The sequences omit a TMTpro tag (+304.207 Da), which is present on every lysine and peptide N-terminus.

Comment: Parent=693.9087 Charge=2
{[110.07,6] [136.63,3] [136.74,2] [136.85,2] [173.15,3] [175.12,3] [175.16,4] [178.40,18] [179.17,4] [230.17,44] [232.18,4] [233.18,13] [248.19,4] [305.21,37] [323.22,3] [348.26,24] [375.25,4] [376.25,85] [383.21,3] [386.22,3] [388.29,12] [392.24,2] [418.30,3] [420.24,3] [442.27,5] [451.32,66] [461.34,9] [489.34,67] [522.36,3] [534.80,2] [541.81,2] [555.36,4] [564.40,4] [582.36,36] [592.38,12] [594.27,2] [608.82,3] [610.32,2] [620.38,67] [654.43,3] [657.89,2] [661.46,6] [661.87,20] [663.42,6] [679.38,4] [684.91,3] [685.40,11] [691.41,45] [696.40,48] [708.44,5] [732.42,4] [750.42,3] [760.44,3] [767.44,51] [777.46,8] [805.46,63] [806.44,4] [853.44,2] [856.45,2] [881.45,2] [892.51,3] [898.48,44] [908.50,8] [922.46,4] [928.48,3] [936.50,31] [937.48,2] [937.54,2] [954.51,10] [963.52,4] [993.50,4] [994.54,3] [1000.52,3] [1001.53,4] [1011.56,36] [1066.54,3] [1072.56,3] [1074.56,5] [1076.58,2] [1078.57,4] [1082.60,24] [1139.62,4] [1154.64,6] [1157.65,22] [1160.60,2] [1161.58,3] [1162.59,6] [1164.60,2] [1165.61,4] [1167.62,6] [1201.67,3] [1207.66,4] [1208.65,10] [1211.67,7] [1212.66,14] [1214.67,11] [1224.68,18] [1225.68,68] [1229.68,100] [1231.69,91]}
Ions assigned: y1 +K 451.32, y2 +M 582.36, y3 +N 696.40, y4 +A 767.44, y5 +M 898.48, y6 +L 1011.56, b1 +A 376.25, b2 +L 489.34, b3 +M 620.38, b4 +A 691.41, b5 +N 805.46, b6 +M 936.50, y3-NH3 679.38, y4-NH3 750.42, y5-NH3 881.45, y6-NH3 994.54, a1 348.26, a2 461.34, a3 592.38, a4 663.42, a5 777.46, a6 908.50, precursor-H2O²⁺ 684.91, precursor-NH3²⁺ 685.40, tag ion 305.21
Putative peptide: ALMANMK [99%]
Modifications: only the fixed ones; Molecular formula: C48[13C]14H109N11[15N]4O15S2; Theoretical neutral mass: 1385.8020 Da; Precursor mass error: +0.6 ppm; Explained intensity: 53%; Bonds covered: 6 of 6; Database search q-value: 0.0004; Protein's organism: Saccharomyces cerevisiae; Observed mass: 1385.803 Da; Residues whose order the peaks leave open: none

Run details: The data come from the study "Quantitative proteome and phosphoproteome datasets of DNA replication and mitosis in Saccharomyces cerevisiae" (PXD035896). Sample species: Saccharomyces cerevisiae. Cells harvested by centrifugation, rinsed with 20% TCA, digested, TMT-labelled and multiplexed; proteome and phosphopeptide-enriched fractions analysed on Orbitrap Fusion Lumos and Orbitrap Eclipse. The sample: strain: W303; material: cells; genotype: wild type; medium: YEPD (yeast extract, peptone, glucose); method: TMT isobaric labelling. The peptides come from proteins digested with trypsin. Method used for fragmentation: HCD.